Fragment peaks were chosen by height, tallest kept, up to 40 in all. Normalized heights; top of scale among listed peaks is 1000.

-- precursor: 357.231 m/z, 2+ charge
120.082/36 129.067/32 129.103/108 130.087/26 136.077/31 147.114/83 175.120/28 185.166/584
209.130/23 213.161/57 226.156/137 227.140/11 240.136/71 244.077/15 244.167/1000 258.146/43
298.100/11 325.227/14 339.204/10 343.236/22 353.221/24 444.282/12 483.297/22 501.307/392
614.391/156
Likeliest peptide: VIGSIPK
Posterior probability: 99%
Competing matches: n/a
Molecular formula: C33H60N8O9 | Explained intensity: 92% | Precursor neutral mass: 712.447 Da | Order not shown by the fragments: S4-I5
Peaks accounted for:
- y1-H2O, 129.103
- y1-NH3, 130.087
- y1, 147.114
- a2, 185.166
- b2, 213.161
- y2-H2O, 226.156
- y2-NH3, 227.140
- int(IGS-H2O), 240.136
- y2, 244.167
- int(IGS), 258.146
- b4-H2O, 339.204
- y4, 444.282
- y5-H2O, 483.297
- y5, 501.307
- y6, 614.391

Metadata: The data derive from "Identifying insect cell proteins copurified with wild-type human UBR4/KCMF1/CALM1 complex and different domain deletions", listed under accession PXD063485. Sample species: Trichoplusia ni. Sample details: strain: High Five cells; material: purified recombinant human UBR4/KCMF1/CALM1 complex with copurified insect proteins; extract: HisTrap affinity and size-exclusion purification. The digestion used trypsin. MS instrument: Orbitrap Exploris 480 | fragmentation: HCD.